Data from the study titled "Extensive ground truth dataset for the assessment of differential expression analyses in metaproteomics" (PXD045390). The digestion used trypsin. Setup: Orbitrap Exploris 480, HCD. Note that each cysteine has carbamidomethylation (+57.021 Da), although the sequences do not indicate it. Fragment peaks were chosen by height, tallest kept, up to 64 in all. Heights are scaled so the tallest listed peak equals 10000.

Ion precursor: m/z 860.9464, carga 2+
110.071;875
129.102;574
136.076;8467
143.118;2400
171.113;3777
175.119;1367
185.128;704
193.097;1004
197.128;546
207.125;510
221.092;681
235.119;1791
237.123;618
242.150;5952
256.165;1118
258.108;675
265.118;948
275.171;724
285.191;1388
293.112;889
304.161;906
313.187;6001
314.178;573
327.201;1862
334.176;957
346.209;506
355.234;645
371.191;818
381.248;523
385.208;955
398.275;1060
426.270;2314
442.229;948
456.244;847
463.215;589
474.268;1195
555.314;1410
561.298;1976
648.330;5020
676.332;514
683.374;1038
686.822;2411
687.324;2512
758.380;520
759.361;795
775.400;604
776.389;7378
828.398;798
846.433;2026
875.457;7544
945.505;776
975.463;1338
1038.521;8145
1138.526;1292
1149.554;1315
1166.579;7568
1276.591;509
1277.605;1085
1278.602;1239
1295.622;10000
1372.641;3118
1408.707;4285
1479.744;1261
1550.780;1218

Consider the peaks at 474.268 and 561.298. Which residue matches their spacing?
Gap of 87.030 observed, consistent with residue mass 87.032 for serine (S).

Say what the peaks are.
136.076 [imm. Y], 143.118 [a2], 171.113 [b2], 175.119 [y1], 185.128 [internal AL], 242.150 [b3], 256.165 [internal AAL], 258.108 [internal EQ], 285.191 [a4], 304.161 [y2], 313.187 [b4], 355.234 [internal VAAL], 371.191 [internal LEQ], 385.208 [internal AALE], 398.275 [a5], 426.270 [b5], 442.229 [internal ALEQ], 474.268 [y4], 555.314 [b6], 561.298 [y5], 648.330 [y6], 683.374 [b7], 758.380 [y7-H2O], 759.361 [y7-NH3], 776.389 [y7], 846.433 [b8], 875.457 [y8], 945.505 [b9], 1038.521 [y9], 1149.554 [y10-NH3], 1166.579 [y10], 1277.605 [y11-H2O], 1278.602 [y11-NH3], 1295.622 [y11], 1408.707 [y12], 1479.744 [y13], 1550.780 [y14]

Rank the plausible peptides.
1) AVAALEQYVQSSGLER - very high

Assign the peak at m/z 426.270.
What appears at m/z 426.270 is b5, namely the first 5 residues (AVAAL), charge 1+.

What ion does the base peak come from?
m/z: 1295.622 | Ion: y11 | Description: the last 11 residues (EQYVQSSGLER), charge 1+